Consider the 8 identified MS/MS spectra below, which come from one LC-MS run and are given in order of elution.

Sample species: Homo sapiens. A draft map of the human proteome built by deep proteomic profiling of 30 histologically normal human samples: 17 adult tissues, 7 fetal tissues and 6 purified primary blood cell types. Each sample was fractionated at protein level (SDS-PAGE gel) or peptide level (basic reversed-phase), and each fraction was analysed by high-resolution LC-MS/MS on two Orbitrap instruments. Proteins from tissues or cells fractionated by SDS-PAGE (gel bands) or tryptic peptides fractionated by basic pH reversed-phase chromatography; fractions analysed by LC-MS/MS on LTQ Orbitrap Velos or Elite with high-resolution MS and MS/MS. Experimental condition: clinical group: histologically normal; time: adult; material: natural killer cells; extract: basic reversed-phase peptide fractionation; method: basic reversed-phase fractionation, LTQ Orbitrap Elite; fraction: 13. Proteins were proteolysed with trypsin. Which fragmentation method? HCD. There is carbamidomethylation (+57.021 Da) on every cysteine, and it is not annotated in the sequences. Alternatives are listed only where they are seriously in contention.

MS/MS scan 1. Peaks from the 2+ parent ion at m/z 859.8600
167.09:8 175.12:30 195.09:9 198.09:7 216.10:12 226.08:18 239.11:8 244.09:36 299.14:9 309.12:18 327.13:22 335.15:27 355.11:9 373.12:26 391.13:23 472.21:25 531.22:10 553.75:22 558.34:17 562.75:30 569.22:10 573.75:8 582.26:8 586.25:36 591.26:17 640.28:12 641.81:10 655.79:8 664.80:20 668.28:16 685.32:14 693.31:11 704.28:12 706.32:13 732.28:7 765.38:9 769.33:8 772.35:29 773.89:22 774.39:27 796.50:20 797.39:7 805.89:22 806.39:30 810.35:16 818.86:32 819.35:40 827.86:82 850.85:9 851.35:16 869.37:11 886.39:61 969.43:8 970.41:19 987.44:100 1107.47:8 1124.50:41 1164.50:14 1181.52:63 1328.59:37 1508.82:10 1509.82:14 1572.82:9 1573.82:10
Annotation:
y1 +R 175.12
y2 +C 335.15
y3 +H 472.21
y4 +N 586.25
y5 +V 685.32
y6 +S 772.35
y7 +N 886.39
y8 +T 987.44
y9 +H 1124.50
y9 2+ 562.75
y10 +G 1181.52
y10 2+ 591.26
y11 +F 1328.59
y11 2+ 664.80
b3 +[Carbamyl]-N[Deamidated]TM 391.13
b6 +FGH 732.28
y4-NH3 569.22
y7-NH3 869.37
y8-H2O 969.43
y8-NH3 970.41
y9-NH3 1107.47
y9-H2O 2+ 553.75
y10-NH3 1164.50
y10-H2O 2+ 582.26
y11-H2O 2+ 655.79
b3-H2O 373.12
a6 704.28
precursor-H2O 2+ 850.85
precursor-NH3 2+ 851.35
internal-GH-CO 167.09
internal-GH 195.09
internal-TN-H2O 198.09
internal-TN 216.10
internal-HT 239.11
Top hit: [Carbamyl]-N[Deamidated]TMFGHTNSVNHCR
Probability: 0.99

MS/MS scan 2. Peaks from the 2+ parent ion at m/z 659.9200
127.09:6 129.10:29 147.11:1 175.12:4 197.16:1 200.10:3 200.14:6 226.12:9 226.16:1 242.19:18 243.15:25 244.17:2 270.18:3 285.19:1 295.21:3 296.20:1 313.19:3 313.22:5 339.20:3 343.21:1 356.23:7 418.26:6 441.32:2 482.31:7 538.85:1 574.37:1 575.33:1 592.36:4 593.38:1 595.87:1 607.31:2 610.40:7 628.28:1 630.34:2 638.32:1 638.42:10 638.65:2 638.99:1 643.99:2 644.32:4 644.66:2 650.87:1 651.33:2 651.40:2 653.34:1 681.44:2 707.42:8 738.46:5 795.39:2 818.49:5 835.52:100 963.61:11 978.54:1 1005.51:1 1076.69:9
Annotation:
y1 +K 147.11
y2 +P 244.17
y5 +PLR 610.40
y6 +A 681.44
y7 +G 738.46
y8 +P 835.52
y8 2+ 418.26
y9 +K 963.61
y9 2+ 482.31
y10 +L 1076.69
y10 2+ 538.85
b2 +[Carbamyl]-AK 243.15
b3 +L 356.23
y1-H2O 129.10
y2-H2O 226.16
y5-NH3 593.38
y8-NH3 818.49
b2-NH3 226.12
b3-NH3 339.20
precursor-NH3 2+ 651.40
internal-KL 242.19
internal-PGAPLR 592.36
Top hit: [Carbamyl]-AKLKPGAPLRPK
Probability: 0.99

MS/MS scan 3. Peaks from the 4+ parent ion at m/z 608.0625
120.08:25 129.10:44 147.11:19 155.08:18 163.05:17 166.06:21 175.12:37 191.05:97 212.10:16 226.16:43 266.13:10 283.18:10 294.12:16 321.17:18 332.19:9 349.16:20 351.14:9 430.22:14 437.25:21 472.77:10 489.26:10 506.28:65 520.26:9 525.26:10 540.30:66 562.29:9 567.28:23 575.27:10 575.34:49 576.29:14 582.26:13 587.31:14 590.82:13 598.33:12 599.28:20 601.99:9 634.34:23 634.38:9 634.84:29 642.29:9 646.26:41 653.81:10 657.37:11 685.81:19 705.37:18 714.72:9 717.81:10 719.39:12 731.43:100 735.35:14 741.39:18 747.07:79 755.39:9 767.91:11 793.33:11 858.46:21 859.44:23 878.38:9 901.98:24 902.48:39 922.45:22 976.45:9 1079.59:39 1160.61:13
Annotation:
y1 +R 175.12
y4 +PPH 506.28
y5 +K 634.38
y6 +P 731.43
y10 1079.59
y10 2+ 540.30
y11 2+ +T 590.82
y12 2+ +S 634.34
y14 2+ +GL 719.39
y15 2+ +P 767.91
y19 2+ 901.98
y23 3+ 714.72
y24 3+ +P 747.07
b1 +[Carbamyl]-M[Oxidation] 191.05
y4-NH3 489.26
b10-NH3 878.38
a1 163.05
internal-PG 155.08
internal-PGG 212.10
internal-PK 226.16
internal-GPK 283.18
internal-PGGH 349.16
internal-PGGPK 437.25
y12 2+ iso1 634.84
y19 2+ iso1 902.48
Top hit: [Carbamyl]-M[Oxidation]PGGPKPGGGPGLSTPGGHPKPPHR
Probability: 0.99

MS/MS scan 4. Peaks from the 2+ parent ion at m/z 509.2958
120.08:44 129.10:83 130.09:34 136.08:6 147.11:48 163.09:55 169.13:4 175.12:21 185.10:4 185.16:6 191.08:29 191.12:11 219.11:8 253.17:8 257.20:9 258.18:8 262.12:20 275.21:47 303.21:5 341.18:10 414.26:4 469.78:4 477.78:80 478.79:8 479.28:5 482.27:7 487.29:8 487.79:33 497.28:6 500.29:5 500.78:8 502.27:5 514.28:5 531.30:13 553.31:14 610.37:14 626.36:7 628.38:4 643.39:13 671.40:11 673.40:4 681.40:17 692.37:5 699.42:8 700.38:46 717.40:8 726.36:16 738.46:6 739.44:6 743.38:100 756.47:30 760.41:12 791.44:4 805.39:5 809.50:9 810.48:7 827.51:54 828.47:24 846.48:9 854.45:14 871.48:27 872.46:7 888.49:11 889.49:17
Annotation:
y1 +K 147.11
y2 +K 275.21
y4 +PD 487.29
y5 +R 643.39
y6 +I 756.47
y7 +A 827.51
y7 2+ 414.26
b1 +[Carbamyl]-F 191.08
b2 +A 262.12
b4 +IR 531.30
b6 +PD 743.38
b7 +K 871.48
y1-H2O 129.10
y1-NH3 130.09
y2-H2O 257.20
y2-NH3 258.18
y5-NH3 626.36
y6-H2O 738.46
y6-NH3 739.44
y7-H2O 809.50
y7-NH3 810.48
b4-NH3 514.28
b6-NH3 726.36
b7-NH3 854.45
a1 163.09
precursor-H2O 2+ 500.29
precursor-NH3 2+ 500.78
internal-PDK 341.18
internal-IRPD 482.27
internal-RPDK 497.28
imm(F) 120.08
Top hit: [Carbamyl]-FAIRPDKK
Probability: 0.99

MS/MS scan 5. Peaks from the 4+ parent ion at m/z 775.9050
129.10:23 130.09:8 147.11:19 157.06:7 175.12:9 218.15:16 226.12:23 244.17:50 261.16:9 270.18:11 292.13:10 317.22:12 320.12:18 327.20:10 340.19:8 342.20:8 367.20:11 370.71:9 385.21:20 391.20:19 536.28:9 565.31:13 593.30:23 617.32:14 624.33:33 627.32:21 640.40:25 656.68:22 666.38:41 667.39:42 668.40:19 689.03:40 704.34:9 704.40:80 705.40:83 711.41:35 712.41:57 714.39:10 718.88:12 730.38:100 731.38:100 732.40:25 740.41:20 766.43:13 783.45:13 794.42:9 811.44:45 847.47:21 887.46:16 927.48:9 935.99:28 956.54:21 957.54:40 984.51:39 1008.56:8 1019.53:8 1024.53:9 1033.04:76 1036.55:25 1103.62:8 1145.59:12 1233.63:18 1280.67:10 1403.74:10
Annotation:
y1 +R 175.12
y17 2+ 887.46
y18 2+ +P 935.99
y18 3+ 624.33
y19 2+ +P 984.51
y19 3+ 656.68
y20 2+ +P 1033.04
y20 3+ 689.03
y22 2+ +PQ 1145.59
b6 627.32
b7 +L 740.41
b7 2+ 370.71
b8 +A 811.44
b10 +PQ 1036.55
y18-NH3 2+ 927.48
y20-NH3 2+ 1024.53
b8-NH3 794.42
b10-NH3 1019.53
a7 712.41
a8 783.45
a10 1008.56
internal-PGA 226.12
internal-AAAI 327.20
Top hit: [Carbamyl]-RGAEGILAPQPPPPQQHQERPGAAAIGSAR
Probability: 0.90

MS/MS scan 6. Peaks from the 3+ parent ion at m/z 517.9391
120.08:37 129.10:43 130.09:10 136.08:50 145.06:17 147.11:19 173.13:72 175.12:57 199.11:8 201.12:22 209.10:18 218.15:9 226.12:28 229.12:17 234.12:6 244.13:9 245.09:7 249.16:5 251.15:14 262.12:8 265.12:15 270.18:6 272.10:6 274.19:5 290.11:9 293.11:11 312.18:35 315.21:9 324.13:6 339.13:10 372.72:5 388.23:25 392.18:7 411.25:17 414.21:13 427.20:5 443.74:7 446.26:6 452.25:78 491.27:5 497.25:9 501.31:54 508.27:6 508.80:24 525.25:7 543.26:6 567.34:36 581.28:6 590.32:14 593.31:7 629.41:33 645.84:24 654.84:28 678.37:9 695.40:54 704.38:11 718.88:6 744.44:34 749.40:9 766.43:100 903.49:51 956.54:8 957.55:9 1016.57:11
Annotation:
y1 +R 175.12
y2 +H 312.18
y3 +V 411.25
y5 +GV 567.34
y6 +Q 695.40
y7 +A 766.43
y8 +H 903.49
y8 2+ 452.25
y9 +L 1016.57
y9 2+ 508.80
y10 2+ +Y 590.32
y11 2+ +E 654.84
y12 2+ +V 704.38
b1 +[Carbamyl]-T 145.06
b2 +V 244.13
y6-NH3 678.37
y7-NH3 749.40
y8-NH3 2+ 443.74
y11-H2O 2+ 645.84
b2-H2O 226.12
internal-VE-CO 201.12
internal-HA 209.10
internal-VE 229.12
internal-LH 251.15
internal-EY-CO 265.12
internal-EY 293.11
internal-VEY 392.18
internal-YLH 414.21
internal-EYLH 543.26
imm(Y) 136.08
Top hit: [Carbamyl]-TVEYLHAQGVVHR
Probability: 0.99

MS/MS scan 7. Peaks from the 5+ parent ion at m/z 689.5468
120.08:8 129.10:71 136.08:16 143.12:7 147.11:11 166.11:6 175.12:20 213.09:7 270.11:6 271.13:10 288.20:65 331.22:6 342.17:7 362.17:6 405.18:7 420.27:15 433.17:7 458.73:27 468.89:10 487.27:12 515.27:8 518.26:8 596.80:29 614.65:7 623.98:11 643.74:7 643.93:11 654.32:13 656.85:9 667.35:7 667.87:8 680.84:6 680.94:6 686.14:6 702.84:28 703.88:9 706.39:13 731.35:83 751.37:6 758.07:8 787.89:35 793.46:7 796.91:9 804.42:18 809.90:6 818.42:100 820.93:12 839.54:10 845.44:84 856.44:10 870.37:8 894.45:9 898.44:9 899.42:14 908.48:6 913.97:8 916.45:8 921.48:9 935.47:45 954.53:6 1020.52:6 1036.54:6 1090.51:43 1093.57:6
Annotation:
y1 +R 175.12
y2 +R 331.22
y2 2+ 166.11
y7 916.45
y7 2+ 458.73
y8 2+ +I 515.27
y9 2+ +Y 596.80
y10 2+ +D 654.32
y11 2+ +P 702.84
y11 3+ 468.89
y12 2+ +G 731.35
y13 2+ +I 787.89
y19 3+ 758.07
y27 5+ 643.74
b14 2+ 818.42
b16 2+ +PH 935.47
b16 3+ 623.98
b18 2+ +IG 1020.52
b20 3+ +PD 751.37
y7-H2O 898.44
y7-NH3 899.42
b14-NH3 2+ 809.90
precursor-NH3 5+ 686.14
internal-PD 213.09
internal-GPD 270.11
internal-GPDY 433.17
imm(F) 120.08
imm(Y) 136.08
y27 5+ iso1 643.93
Top hit: [Carbamyl]-ADFREPNAEVPRPIPHIGPDYIPTEEERR
Probability: 0.90

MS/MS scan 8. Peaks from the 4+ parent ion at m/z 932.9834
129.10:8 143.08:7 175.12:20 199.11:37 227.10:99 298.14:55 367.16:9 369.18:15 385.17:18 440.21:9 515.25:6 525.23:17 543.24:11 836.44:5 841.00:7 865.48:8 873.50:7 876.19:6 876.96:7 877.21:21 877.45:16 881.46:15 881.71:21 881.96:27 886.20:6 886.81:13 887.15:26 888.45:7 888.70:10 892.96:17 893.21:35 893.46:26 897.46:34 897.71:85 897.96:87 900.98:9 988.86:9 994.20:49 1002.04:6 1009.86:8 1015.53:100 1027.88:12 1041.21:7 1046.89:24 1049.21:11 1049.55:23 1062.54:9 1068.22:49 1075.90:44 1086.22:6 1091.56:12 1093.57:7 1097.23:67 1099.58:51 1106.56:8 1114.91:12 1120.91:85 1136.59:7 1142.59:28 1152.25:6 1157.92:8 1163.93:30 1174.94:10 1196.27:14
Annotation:
y1 +R 175.12
y16 2+ 1002.04
y22 3+ 886.81
y26 3+ 1015.53
y27 3+ +T 1049.21
y28 3+ +G 1068.22
y29 3+ +S 1097.23
y30 3+ +A 1120.91
y31 3+ +E 1163.93
y32 3+ +P 1196.27
y32 4+ 897.46
b2 +AA 143.08
b4 +PE 369.18
b5 +A 440.21
internal-APE 298.14
internal-PEAS 385.17
internal-PEASGT 543.24
y22 3+ iso1 887.15
y32 4+ iso1 897.71
y32 4+ iso2 897.96
y27 3+ iso1 1049.55
Top hit: AAPEASGTPSSDAVSRLEEEM[Oxidation]RKLQATVQELQKR
Probability: 0.90